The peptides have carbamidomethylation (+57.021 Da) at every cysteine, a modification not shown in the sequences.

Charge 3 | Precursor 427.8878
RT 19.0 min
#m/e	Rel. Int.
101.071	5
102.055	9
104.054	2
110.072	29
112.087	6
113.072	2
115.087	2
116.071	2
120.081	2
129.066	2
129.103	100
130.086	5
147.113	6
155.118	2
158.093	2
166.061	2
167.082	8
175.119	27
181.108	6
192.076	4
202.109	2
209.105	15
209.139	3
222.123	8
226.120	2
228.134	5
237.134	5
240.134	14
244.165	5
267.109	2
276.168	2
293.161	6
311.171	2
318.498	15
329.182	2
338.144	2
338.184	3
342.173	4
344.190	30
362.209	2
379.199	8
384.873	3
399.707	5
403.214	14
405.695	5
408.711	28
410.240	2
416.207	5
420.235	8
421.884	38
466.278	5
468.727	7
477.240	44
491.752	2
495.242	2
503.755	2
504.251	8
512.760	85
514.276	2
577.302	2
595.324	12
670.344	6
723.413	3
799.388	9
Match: EKAHEGARPMR
Chance of being right: 99%
Other candidates: none in contention
Modifications: none
Formula: C52H88N20O16S
Share of listed intensity explained: 65%
Cleavages seen: 7 of 10
Residues the ladder does not order: G6-R8, P9-M10
Labelled peaks: 101.071 (int. GA-CO) | 102.055 (a1) | 104.054 (immonium M) | 110.072 (immonium H) | 112.087 (immonium R-NH3) | 129.066 (int. GA) | 158.093 (y1-NH3) | 175.119 (y1) | 181.108 (int. AH-CO) | 202.109 (y3++) | 209.105 (int. AH) | 240.134 (b2-H2O) | 267.109 (int. HE) | 311.171 (b3-H2O) | 318.498 (y8+++) | 329.182 (b3) | 338.144 (int. AHE) | 342.173 (y9+++) | 344.190 (y6++) | 384.873 (y10+++) | 399.707 (y7-H2O++) | 403.214 (y3) | 408.711 (y7++) | 421.884 (precursor-H2O+++) | 468.727 (y8-NH3++) | 477.240 (y8++) | 503.755 (y9-H2O++) | 504.251 (y9-NH3++) | 512.760 (y9++) | 670.344 (y6-NH3) | 799.388 (y7-NH3)

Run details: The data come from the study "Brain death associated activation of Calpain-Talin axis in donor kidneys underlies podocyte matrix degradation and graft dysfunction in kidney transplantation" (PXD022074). The sample was prepared from Homo sapiens. Experimental condition: run type: fraction series; material: kidney cortex biopsy, pooled; fraction: gel slice 13. Digest: trypsin. MS/MS acquired on Q Exactive HF.